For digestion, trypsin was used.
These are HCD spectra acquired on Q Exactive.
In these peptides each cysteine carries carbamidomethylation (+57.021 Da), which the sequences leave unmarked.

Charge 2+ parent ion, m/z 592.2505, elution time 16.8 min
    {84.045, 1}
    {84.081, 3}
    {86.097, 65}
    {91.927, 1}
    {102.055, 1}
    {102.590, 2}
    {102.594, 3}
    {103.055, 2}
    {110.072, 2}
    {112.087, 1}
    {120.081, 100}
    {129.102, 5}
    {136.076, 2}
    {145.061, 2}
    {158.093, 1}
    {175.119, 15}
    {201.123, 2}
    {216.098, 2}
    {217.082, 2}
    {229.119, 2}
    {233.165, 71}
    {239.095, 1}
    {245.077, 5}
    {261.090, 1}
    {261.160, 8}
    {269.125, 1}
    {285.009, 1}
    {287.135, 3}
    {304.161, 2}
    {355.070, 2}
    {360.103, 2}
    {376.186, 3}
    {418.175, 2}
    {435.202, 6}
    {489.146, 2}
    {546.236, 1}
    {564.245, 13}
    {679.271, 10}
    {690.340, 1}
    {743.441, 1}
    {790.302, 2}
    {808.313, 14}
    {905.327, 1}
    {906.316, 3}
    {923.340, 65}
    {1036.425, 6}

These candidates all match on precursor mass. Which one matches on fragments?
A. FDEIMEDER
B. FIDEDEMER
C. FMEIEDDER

FIDEDEMER (B).

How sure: almost certain, 99%
Explained peaks: 84.045 immonium E-H2O, 86.097 immonium L/I, 102.055 immonium E, 112.087 immonium R-NH3, 120.081 immonium F, 158.093 y1-NH3, 175.119 y1, 201.123 internal ID-CO, 217.082 internal DE-CO, 229.119 internal ID, 233.165 a2, 245.077 internal DE, 261.090 internal EM, 261.160 b2, 287.135 y2-NH3, 304.161 y2, 360.103 internal DED, 376.186 b3, 418.175 y3-NH3, 435.202 y3, 489.146 internal DEDE, 546.236 y4-H2O, 564.245 y4, 679.271 y5, 790.302 y6-H2O, 808.313 y6, 905.327 y7-H2O, 906.316 y7-NH3, 923.340 y7, 1036.425 y8